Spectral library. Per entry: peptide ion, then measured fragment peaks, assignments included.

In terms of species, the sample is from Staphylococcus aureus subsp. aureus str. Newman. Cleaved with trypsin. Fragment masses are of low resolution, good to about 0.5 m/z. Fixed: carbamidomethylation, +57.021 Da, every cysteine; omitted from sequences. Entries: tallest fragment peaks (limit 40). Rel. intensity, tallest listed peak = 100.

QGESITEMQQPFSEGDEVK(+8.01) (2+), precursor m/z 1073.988
480.33 9 y4-H2O
498.38 5
555.34 10 y5
581.39 7
599.41 6 b6-NH3
684.67 8 y6
709.63 6
710.48 11
727.52 5 b7-H2O
728.41 6 b7-NH3
771.50 14 y7
858.43 8 b8-H2O
859.52 13 b8-NH3
915.74 30
918.62 5 y8
958.66 11
986.60 9 b9-H2O
987.94 6
993.20 6
997.77 6 y9-H2O
1004.58 8 b9
1014.70 14
1015.59 100 y9
1055.95 23
1056.76 11
1114.56 16 b10-H2O
1115.63 18 b10-NH3
1126.65 29 y10-NH3
1132.59 20 b10
1143.65 24 y10
1253.51 5
1254.87 12
1271.66 25 y11
1376.78 7 b12
1402.87 38 y12
1531.89 18 y13
1574.91 7 b14-H2O
1592.93 6 b14
1632.93 30 y14
1875.98 5 b17-H2O
Confidence in the match: 99%

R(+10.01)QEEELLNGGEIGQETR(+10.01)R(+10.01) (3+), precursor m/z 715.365
440.34 47 y7(2+)
553.23 14 b4 or y10-H2O(2+)
562.19 16 y10(2+)
563.42 13
592.11 10
594.14 12
609.82 34
682.43 40 b5
693.81 100
694.83 29
697.60 56
703.74 89
706.30 36
707.06 70
731.91 32 y13(2+)
748.48 42
788.23 11
795.60 24 b6
796.65 47 y14(2+)
852.34 11
860.90 26 y15(2+)
861.68 36
908.60 33 b7
909.62 10 b7 isotope
925.69 22 y16(2+)
926.65 13
966.37 16
972.30 14
980.82 83 b17(2+)
981.77 59
989.77 83 y17(2+)
990.64 15
1022.61 10 b8
1023.59 15
1041.28 25
1247.76 13 b11-H2O
1248.71 16
1265.82 18 b11
1266.86 12 b11 isotope
1392.89 19
Confidence in the match: 99%

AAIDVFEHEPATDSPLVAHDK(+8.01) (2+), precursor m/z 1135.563
478.31 7 y4
762.93 7 y14(2+)
787.47 14 y7
855.49 11 a8
873.65 12
874.56 45 y8
875.54 9 y8 isotope
883.41 32 b8
903.69 7
941.59 15 y17-H2O(2+)
950.47 16 y17(2+)
989.54 10 y9
1001.08 12 b19(2+)
1008.09 12 y18(2+)
1009.57 15
1012.50 97 b9
1013.67 14 b9 isotope
1049.74 18
1058.68 37 b20(2+)
1077.96 14
1091.65 7 b10-H2O
1100.75 10
1104.34 15
1117.58 47
1118.59 9
1240.73 13 y12-H2O
1257.80 15
1258.72 100 y12
1259.72 22 y12 isotope
1369.81 10 y13-H2O
1370.75 11 y13-NH3
1387.81 22 y13
1396.82 54 b13
1397.76 14 b13 isotope
1483.76 13 b14
1524.95 21 y14
1653.98 10 y15
1793.01 19 b17
1800.91 8 y16
1864.07 19 b18
Confidence in the match: 99%